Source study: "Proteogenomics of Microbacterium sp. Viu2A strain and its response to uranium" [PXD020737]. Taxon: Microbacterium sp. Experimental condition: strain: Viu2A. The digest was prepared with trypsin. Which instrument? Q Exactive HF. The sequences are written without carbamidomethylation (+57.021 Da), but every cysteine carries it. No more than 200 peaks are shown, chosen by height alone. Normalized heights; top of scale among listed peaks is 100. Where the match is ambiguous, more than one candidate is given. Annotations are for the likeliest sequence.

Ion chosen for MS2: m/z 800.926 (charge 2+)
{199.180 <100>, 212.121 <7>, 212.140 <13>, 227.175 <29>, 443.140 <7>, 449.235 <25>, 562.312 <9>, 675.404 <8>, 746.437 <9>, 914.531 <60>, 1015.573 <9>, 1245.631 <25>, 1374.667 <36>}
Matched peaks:
y5 449.235
y6 +I 562.312
y7 +L 675.404
y8 +A 746.437
y10 +PA 914.531
y11 +T 1015.573
y13 +DD 1245.631
y14 +E 1374.667
b2 +II 227.175
a2 199.180
Assignment: IIEDDTPAALISGTGK
Posterior probability: 0.99
Intensity explained: 92%; Stretches of unproven order: P7-A8, S12-K16